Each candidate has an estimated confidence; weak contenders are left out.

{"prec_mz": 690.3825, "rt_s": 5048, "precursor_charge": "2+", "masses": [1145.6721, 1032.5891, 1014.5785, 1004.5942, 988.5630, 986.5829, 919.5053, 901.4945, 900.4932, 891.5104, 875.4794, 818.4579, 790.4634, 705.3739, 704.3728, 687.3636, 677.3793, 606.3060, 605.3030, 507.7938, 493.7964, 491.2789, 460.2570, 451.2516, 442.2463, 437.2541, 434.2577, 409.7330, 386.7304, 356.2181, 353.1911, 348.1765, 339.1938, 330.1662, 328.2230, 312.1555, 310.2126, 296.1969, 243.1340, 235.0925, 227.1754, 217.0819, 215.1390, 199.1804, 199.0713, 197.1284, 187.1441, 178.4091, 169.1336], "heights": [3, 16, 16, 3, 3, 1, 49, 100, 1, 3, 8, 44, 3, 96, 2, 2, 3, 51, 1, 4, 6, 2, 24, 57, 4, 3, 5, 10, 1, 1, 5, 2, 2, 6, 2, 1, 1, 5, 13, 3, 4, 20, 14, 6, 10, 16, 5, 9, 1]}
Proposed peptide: [TMTpro]-EGDVLTLLES (prob. 99%)
Modifications: a TMTpro tag on the N-terminus | Formula: C54[13C]7H103N11[15N]2O22 | Calculated mass: 1378.7516 Da | Matched intensity: 76% | Bond coverage: 8 of 9 | Protein match: Small ribosomal subunit protein eS28 (RPS28, P62857) | Position in protein: 52-61 | Organism: Homo sapiens | Precursor neutral mass: 1378.750 Da | Stretches of unproven order: E9-S10
Ion assignments: 235.09 is y2, 348.18 is y3, 434.26 is b1, 491.28 is b2, 606.31 is b3, 705.37 is b4, 818.46 is b5, 919.51 is b6, 1032.59 is b7, 1145.67 is b8, 217.08 is y2-H2O, 330.17 is y3-H2O, 687.36 is b4-H2O, 901.49 is b6-H2O, 1014.58 is b7-H2O, 677.38 is a4, 790.46 is a5, 891.51 is a6, 1004.59 is a7, 187.14 is int. LT-CO, 197.13 is int. LT-H2O, 199.18 is int. LL-CO, 215.14 is int. LT, 227.18 is int. LL, 243.13 is int. LE, 310.21 is int. LTL-H2O, 328.22 is int. LTL, 356.22 is int. LLE

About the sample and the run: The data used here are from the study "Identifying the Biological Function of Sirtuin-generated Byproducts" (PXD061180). The sample was prepared from Homo sapiens. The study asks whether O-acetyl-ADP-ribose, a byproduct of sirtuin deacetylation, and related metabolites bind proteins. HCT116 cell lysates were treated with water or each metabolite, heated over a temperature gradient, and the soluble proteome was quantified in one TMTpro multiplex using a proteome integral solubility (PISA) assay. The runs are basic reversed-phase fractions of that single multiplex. The sample: strain: HCT116; material: cell lysate; extract: soluble fraction after 48-58 °C heat gradient; multiplexed treatments: water control, O-acetyl-ADP-ribose, ADP-ribose, nicotinamide, NAD, AMP (1 mM each). The peptides result from digestion with trypsin. Instrument: Orbitrap Fusion Lumos; fragmentation: HCD.